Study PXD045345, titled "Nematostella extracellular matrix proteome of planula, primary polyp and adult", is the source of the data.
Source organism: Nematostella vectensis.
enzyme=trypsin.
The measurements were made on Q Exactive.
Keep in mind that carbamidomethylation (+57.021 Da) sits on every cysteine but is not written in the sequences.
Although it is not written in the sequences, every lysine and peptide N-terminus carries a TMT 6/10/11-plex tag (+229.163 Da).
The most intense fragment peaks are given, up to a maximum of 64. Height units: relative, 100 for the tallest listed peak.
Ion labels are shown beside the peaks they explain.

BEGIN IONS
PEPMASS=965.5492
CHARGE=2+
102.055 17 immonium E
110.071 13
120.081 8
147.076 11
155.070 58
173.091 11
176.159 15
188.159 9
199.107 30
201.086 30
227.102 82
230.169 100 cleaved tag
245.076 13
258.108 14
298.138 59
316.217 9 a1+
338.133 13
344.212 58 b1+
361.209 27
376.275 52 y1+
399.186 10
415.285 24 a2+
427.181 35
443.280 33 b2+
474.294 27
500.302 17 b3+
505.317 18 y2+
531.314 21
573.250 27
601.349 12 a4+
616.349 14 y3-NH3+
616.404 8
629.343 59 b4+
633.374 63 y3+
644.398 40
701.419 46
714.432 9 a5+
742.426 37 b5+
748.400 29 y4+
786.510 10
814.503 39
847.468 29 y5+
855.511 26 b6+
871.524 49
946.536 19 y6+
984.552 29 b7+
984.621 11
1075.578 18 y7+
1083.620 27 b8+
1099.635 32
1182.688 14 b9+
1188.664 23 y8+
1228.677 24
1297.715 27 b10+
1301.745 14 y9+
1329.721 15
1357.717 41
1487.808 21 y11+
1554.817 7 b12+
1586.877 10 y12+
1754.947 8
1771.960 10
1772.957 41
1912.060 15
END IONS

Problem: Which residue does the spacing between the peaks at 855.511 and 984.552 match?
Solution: They sit 129.041 apart, and that matches glutamate (E) (residue mass 129.043).

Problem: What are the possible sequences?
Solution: NVGEILEVVDQEK [99%]

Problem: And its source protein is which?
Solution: MIF4G domain-containing protein (NEMVEDRAFT_v1g242776, A7S4D1), residues 204 to 216.

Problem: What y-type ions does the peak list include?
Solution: y1, y2, y3, y4, y5, y6, y7, y8, y9, y11 and y12.

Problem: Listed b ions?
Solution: b1, b2, b3, b4, b5, b6, b7, b8, b9, b10 and b12.

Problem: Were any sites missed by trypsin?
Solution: None.